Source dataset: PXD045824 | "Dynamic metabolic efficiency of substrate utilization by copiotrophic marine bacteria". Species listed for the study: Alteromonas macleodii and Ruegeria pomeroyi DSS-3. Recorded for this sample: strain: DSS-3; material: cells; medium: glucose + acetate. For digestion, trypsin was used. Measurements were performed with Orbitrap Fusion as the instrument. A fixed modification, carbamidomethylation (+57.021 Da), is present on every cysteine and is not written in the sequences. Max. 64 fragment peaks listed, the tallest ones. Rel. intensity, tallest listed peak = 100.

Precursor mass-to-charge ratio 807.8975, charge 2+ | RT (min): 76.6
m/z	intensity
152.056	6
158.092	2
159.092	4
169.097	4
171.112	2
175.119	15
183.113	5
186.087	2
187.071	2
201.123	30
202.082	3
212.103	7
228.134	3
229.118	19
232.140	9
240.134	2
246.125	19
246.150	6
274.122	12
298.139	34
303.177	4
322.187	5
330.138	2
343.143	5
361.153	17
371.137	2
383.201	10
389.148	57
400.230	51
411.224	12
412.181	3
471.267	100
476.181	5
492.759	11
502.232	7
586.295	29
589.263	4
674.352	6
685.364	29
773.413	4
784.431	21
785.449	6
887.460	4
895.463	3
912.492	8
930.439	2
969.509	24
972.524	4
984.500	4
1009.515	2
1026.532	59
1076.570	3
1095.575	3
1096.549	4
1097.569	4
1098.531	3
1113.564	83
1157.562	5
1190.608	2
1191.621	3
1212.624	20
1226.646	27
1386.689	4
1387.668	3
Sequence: DLCLSGGQVVDAPAGR [high]
PTMs: only the fixed ones
Molecular formula: C66H111N21O24S
Monoisotopic mass: 1613.7832 Da
Error: -1.7 ppm
Organism: Ruegeria pomeroyi
Neutral mass: 1613.780 Da
Residues the ladder does not order: D1-L2
Fragment assignments:
| m/z | ion |
|---|---|
| 158.092 | y1-17 |
| 169.097 | AP internal |
| 175.119 | y1 |
| 186.087 | GQ internal |
| 187.071 | DA internal |
| 201.123 | a2 |
| 202.082 | SGG internal |
| 228.134 | QV internal |
| 229.118 | b2 |
| 232.140 | y2 |
| 240.134 | APA internal |
| 246.125 | LC-28 internal |
| 274.122 | LC internal |
| 303.177 | y3 |
| 330.138 | SGGQ internal |
| 361.153 | a3 |
| 371.137 | b3-18 |
| 383.201 | y4-17 |
| 389.148 | b3 |
| 400.230 | y4 |
| 471.267 | y5 |
| 502.232 | b4 |
| 586.295 | y6 |
| 589.263 | b5 |
| 685.364 | y7 |
| 784.431 | y8 |
| 895.463 | y9-17 |
| 912.492 | y9 |
| 930.439 | b9 |
| 969.509 | y10 |
| 1009.515 | y11-17 |
| 1026.532 | y11 |
| 1113.564 | y12 |
| 1226.646 | y13 |
| 1386.689 | y14 |